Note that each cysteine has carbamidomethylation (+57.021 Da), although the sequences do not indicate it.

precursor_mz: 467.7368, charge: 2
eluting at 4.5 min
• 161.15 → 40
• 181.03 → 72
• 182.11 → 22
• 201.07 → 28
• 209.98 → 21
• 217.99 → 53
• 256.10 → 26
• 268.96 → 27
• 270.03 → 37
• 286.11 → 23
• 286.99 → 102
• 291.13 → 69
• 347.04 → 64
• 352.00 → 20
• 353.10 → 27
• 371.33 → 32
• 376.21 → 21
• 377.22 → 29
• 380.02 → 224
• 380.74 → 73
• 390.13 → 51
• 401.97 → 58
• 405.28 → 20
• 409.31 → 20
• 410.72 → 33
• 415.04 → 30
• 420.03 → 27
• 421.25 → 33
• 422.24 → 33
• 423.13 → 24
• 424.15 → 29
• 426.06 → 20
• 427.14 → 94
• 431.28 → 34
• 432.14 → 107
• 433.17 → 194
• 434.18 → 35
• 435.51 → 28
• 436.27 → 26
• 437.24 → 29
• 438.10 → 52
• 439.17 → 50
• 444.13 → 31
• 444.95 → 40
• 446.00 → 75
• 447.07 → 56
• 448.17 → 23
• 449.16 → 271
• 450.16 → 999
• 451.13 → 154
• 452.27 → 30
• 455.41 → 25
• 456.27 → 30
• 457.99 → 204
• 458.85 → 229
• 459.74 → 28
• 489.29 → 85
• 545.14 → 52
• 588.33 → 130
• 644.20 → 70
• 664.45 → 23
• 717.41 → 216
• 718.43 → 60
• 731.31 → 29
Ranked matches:
  GCEVVVSGK: 95%
Mods: only the fixed ones
Elemental formula: C38H67N11O14S
Matched intensity: 23%
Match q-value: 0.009
Neutral mass: 933.459 Da
Stretches of unproven order: G1-C2, G8-K9
Fragment ions: 458.85 = precursor-18^2, 717.41 = y7, 588.33 = y6, 489.29 = y5, 644.20 = b6, 291.13 = y3, 347.04 = b3, 718.43 = y7 13C, 217.99 = b2, 545.14 = b5, 390.13 = y4, 731.31 = b7

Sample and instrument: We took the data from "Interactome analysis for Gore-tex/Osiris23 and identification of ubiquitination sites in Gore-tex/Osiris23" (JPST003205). The sample under study is from Drosophila melanogaster. The digesting enzyme was trypsin. The fragment scans are low resolution (about ±0.5 m/z).